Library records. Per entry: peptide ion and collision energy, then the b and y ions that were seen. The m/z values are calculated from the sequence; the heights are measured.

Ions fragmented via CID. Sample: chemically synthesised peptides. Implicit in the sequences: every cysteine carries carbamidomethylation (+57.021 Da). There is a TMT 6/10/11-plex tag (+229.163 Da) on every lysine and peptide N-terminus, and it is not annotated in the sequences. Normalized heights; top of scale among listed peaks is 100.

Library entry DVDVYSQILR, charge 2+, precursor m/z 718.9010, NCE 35
    878.509 [100%] y7
    559.292 [93%] b3
    658.361 [26%] b4
    1092.605 [24%] y9
    345.197 [23%] b1
    993.536 [21%] y8
    1036.515 [21%] b7
    821.424 [17%] b5
    1149.599 [17%] b8
    1262.683 [16%] b9
    779.441 [15%] y6
    444.266 [8%] b2
    616.378 [7%] y5
    908.456 [6%] b6
    401.287 [2%] y3
    529.346 [2%] y4
    288.203 [1%] y2

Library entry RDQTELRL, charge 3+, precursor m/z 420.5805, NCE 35
    401.287 [100%] y3
    430.227 [62%] b5++
    251.153 [38%] b2++
    132.102 [23%] y1
    288.203 [15%] y2
    365.706 [15%] b4++
    486.769 [15%] b6++
    530.330 [15%] y4
    501.298 [8%] b2
    631.377 [8%] y5
    759.436 [8%] y6

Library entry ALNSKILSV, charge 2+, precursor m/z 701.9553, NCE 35
    599.900 [100%] b7++
    543.358 [84%] b6++
    486.816 [77%] b5++
    643.416 [48%] b8++
    989.619 [18%] y7
    301.207 [17%] b1
    1102.703 [15%] y8
    414.291 [12%] b2
    528.334 [10%] b3
    875.576 [10%] y6
    615.366 [5%] b4
    788.544 [5%] y5
    972.624 [5%] b5
    1085.708 [3%] b6
    431.286 [1%] y4

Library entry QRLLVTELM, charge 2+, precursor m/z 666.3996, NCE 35
    535.332 [100%] b7++
    592.301 [69%] y5
    1069.657 [14%] b7
    839.566 [9%] b5
    470.811 [7%] b6++
    420.287 [5%] b5++
    740.498 [4%] b4
    263.142 [3%] y2
    370.753 [3%] b4++
    514.330 [3%] b2
    940.614 [3%] b6
    1182.741 [3%] b8
    627.414 [2%] b3
    974.570 [2%] y8
    358.229 [1%] b1

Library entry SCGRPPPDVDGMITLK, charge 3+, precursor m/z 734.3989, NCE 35
    548.774 [100%] b8++
    655.822 [67%] b10++
    891.553 [28%] y6
    1105.649 [27%] y8
    590.407 [16%] y3
    376.276 [14%] y1
    806.395 [14%] b13++
    690.355 [12%] b4
    684.332 [10%] b11++
    749.853 [10%] b12++
    489.360 [9%] y2
    707.894 [9%] y11++
    703.492 [8%] y4
    913.461 [8%] b15++
    756.421 [7%] y12++
    1310.636 [7%] b10
    856.919 [6%] b14++
    834.532 [5%] y5
    345.681 [4%] b4++
    942.997 [4%] y15++
    1006.580 [4%] y7
    598.308 [3%] b9++
    659.368 [3%] y10++
    1096.541 [3%] b8
    477.233 [2%] b2
    491.261 [2%] b7++
    534.254 [2%] b3
    317.202 [1%] b1
    442.734 [1%] b6++
    446.280 [1%] y6++
    503.794 [1%] y7++
    553.328 [1%] y8++
    610.842 [1%] y9++
    787.408 [1%] b5
    862.982 [1%] y14++
    884.461 [1%] b6
    1195.609 [1%] b9
    1220.676 [1%] y9
    1511.834 [1%] y12

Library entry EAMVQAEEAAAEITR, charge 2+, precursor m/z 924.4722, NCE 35
    1188.577 [100%] b9
    561.290 [96%] b3
    660.359 [94%] b4
    788.417 [80%] b5
    1060.527 [71%] y10
    860.447 [70%] y8
    1489.732 [67%] y14
    1287.654 [65%] y12
    430.250 [60%] b2
    731.405 [55%] y7
    989.490 [54%] y9
    859.455 [52%] b6
    1117.540 [47%] b8
    359.213 [45%] b1
    988.497 [43%] b7
    1418.694 [41%] y13
    1259.614 [39%] b10
    1459.694 [30%] b12
    589.330 [26%] y5
    594.796 [22%] y11++
    1673.825 [21%] b14
    389.251 [20%] y3
    1330.651 [17%] b11
    1572.778 [10%] b13
    518.293 [9%] y4
    530.767 [6%] y10++
    745.369 [6%] y14++
    644.331 [4%] y12++
    276.167 [2%] y2
    709.851 [2%] y13++

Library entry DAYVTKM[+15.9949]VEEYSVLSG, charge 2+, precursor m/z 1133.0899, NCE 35
    1052.058 [100%] b14++
    945.982 [67%] b12++
    995.516 [51%] b13++
    902.466 [43%] b11++
    1095.574 [40%] b15++
    820.934 [28%] b10++
    756.413 [12%] b9++
    345.197 [6%] b1
    579.298 [6%] b3
    678.366 [6%] b4
    691.891 [6%] b8++
    779.414 [4%] b5
    960.995 [4%] y15++
    416.234 [3%] b2
    794.411 [3%] y12++
    1136.672 [3%] b6
    1283.707 [3%] b7
    1382.775 [3%] b8
    1511.818 [3%] b9
    1587.814 [3%] y12
    1640.861 [3%] b10
    1803.924 [1%] b11
    1920.983 [1%] y15

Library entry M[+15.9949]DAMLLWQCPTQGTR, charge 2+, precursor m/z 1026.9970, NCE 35
    1133.516 [100%] y9
    1561.761 [91%] y13
    1246.600 [53%] y10
    947.436 [48%] y8
    920.478 [47%] b6
    819.378 [44%] y7
    659.347 [36%] y6
    694.310 [34%] b4
    1359.684 [32%] y11
    807.394 [28%] b5
    1234.616 [23%] b8
    1676.788 [21%] y14
    1106.558 [19%] b7
    492.233 [17%] b2
    1394.647 [16%] b9
    1490.724 [16%] y12
    781.384 [15%] y13++
    1491.700 [11%] b10
    563.270 [10%] b3
    377.206 [9%] b1
    838.898 [9%] y14++
    1878.875 [5%] b14
    1720.806 [4%] b12
    562.294 [3%] y5
    680.346 [3%] y11++
    745.866 [3%] y12++
    333.188 [2%] y3
    410.193 [2%] y7++
    461.247 [2%] y4
    474.222 [2%] y8++

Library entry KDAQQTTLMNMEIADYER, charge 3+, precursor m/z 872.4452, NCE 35
    795.440 [100%] b10++
    672.898 [86%] b8++
    616.356 [76%] b7++
    738.418 [57%] b9++
    925.481 [57%] b12++
    1075.055 [57%] b15++
    1140.499 [57%] y9
    515.308 [48%] b5++
    1271.539 [48%] y10
    467.225 [43%] y3
    860.960 [43%] b11++
    351.731 [38%] b2++
    766.373 [38%] y6
    895.416 [33%] y7
    653.289 [29%] y5
    857.892 [29%] y14++
    1026.456 [29%] y8
    982.023 [24%] b13++
    1231.705 [24%] b7
    451.279 [19%] b4++
    565.832 [19%] b6++
    702.455 [19%] b2
    1017.542 [19%] b14++
    773.492 [14%] b3
    901.551 [14%] b4
    1029.609 [14%] b5
    1221.108 [14%] b17++
    1384.624 [14%] y11
    1586.719 [14%] y13
    582.252 [10%] y4
    1014.954 [10%] y17++
    1130.657 [10%] b6
    1485.671 [10%] y12
    387.250 [5%] b3++
    587.428 [5%] b1
    793.863 [5%] y13++
    1156.587 [5%] b16++
    1344.789 [5%] b8
    1589.872 [5%] b10
    1913.873 [5%] y16